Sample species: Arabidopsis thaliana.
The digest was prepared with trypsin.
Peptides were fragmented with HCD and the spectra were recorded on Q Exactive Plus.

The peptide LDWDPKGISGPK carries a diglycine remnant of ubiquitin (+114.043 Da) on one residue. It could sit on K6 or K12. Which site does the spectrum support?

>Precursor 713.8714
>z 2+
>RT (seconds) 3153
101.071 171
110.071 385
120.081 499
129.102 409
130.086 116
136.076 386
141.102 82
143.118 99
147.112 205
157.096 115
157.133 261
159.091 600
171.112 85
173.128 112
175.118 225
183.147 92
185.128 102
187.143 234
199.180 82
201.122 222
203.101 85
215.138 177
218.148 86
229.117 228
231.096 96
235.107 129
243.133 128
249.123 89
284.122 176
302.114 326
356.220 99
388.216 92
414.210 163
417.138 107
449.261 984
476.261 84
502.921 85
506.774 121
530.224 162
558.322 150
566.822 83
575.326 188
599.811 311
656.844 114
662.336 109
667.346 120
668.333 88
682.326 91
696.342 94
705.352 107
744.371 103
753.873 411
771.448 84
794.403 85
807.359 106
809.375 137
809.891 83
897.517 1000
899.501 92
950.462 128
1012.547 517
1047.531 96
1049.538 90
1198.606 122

K6, not K12, is consistent with y(1) at 147.112, y(4) at 388.216 and y(6) at 558.322. Site = K6; peptide = LDWDPK[GG]GISGPK.

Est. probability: 0.99
Peak annotations: 129.102 y(1)-H2O, 130.086 y(1)-NH3, 147.112 y(1), 159.091 immonium W, 201.122 a(2), 229.117 b(2), 388.216 y(4), 417.138 int. DWD, 449.261 y(8)²⁺, 506.774 y(9)²⁺, 530.224 b(4), 558.322 y(6), 599.811 y(10)²⁺, 705.352 precursor-NH3²⁺, 897.517 y(8), 1012.547 y(9), 1198.606 y(10)